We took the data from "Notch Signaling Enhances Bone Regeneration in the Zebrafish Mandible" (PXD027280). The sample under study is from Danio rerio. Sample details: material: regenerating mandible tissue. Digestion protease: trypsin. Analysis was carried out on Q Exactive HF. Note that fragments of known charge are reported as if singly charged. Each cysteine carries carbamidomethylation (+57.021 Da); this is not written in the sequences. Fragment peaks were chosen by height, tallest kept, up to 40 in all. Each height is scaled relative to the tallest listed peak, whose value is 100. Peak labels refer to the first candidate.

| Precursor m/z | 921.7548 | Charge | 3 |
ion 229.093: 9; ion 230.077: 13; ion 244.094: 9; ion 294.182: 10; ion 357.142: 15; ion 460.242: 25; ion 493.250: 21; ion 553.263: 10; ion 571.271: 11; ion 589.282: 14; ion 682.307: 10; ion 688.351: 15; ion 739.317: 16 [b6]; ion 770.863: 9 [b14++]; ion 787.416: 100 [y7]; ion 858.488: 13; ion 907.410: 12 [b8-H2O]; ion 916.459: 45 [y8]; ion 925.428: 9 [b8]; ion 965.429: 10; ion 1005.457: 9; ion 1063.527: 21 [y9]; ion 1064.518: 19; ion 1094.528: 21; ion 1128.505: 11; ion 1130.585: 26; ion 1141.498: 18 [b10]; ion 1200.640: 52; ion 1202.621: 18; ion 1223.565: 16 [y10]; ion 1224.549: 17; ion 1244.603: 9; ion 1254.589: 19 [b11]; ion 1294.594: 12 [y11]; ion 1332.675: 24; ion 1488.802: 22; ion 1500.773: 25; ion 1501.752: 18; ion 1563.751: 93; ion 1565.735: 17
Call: ACHEQLSVSEITNACFEPANQMVK
Match probability: 0.90
Chemical formula: C115H183N33O40S3; Calculated mass: 2762.2462 Da; Precursor mass error: -1.3 ppm; Bond coverage: 9 of 23; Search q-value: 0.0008; Species: Danio rerio; Precursor neutral mass: 2762.243 Da